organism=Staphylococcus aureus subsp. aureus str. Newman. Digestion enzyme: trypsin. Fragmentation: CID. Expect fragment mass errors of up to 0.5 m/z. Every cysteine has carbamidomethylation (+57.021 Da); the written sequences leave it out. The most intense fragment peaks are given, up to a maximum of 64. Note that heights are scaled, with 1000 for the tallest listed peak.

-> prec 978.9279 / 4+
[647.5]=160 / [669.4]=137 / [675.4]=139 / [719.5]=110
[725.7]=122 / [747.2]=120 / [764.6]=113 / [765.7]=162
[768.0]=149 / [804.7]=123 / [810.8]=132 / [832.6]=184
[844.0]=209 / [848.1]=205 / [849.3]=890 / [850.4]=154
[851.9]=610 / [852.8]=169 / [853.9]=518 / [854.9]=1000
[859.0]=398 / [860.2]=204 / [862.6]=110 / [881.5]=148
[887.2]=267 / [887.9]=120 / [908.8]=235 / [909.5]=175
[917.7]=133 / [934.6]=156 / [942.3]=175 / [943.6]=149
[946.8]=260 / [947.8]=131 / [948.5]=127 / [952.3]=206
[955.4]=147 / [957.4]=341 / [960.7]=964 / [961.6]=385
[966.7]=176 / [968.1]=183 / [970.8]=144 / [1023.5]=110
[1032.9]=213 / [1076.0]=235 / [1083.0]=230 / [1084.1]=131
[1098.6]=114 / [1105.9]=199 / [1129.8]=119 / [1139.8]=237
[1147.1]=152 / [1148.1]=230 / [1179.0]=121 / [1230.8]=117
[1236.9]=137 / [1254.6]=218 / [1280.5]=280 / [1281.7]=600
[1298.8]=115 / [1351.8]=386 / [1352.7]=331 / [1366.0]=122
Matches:
1) TTDYEKQEQEVPGLQSEM[Oxidation]TPAPDCGETSYQGHQR, probability 0.80
2) TTDYEKQEQEVP[Oxidation]GLQSEMTPAPDCGETSYQGHQR, probability 0.05
Neutral mass: 3911.682 Da
Ions assigned under the best match:
mz,ion
719.5,y12²⁺
851.9,y15²⁺
1148.1,y20²⁺
1281.7,y23²⁺
854.9,y23³⁺
1351.8,b11
917.7,b16²⁺
1105.9,b19²⁺
1352.7,b11 13C